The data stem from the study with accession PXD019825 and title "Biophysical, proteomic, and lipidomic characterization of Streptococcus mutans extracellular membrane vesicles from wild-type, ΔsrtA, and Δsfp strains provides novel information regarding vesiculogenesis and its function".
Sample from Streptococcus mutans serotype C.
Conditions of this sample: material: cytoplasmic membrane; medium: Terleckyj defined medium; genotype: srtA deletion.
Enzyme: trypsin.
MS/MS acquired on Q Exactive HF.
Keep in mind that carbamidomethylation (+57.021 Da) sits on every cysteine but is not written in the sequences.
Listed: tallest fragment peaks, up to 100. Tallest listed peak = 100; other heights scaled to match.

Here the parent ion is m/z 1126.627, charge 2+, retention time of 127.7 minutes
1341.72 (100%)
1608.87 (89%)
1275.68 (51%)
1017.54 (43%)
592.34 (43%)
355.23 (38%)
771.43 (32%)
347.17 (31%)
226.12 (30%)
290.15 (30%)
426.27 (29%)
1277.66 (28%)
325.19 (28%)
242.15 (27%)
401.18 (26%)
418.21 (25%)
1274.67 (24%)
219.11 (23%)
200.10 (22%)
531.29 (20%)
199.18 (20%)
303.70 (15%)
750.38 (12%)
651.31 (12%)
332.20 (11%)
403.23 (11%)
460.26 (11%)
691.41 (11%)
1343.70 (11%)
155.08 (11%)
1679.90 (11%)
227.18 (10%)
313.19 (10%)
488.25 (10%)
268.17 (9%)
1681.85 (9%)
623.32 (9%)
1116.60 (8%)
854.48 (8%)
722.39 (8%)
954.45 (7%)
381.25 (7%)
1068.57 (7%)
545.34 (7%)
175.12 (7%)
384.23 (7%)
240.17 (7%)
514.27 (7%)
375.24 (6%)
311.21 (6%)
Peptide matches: {"LIQAFAPGIPQVYYVGFLAGK": "99%"}
Elemental formula: C111H166N24O26 | Theoretical neutral mass: 2251.2405 Da | Share of listed intensity explained: 69% | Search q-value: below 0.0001 | Protein match: Sucrose phosphorylase (gtfA, P10249) | Location: 359-379 | Precursor neutral mass: 2251.239 Da | Order taken from the database: P7-I9, P10-Q11, G16-K21
Ions assigned: 155.08 = PG internal, 199.18 = a2, 200.10 = QA internal, 219.11 = AF internal, 226.12 = PQ internal, 227.18 = b2, 242.15 = IQ internal, 268.17 = PGI internal, 290.15 = AFA internal, 313.19 = IQA internal, 325.19 = PQV internal, 332.20 = FLA internal, 347.17 = QAF internal, 355.23 = b3, 418.21 = QAFA internal, 426.27 = b4, 460.26 = IQAF internal, 488.25 = PQVY internal, 592.34 = y6, 651.31 = PQVYY internal, 691.41 = y7, 750.38 = PQVYYV internal, 854.48 = y8, 1017.54 = y9, 1116.60 = y10, 1341.72 = y12, 1608.87 = y15, 1679.90 = y16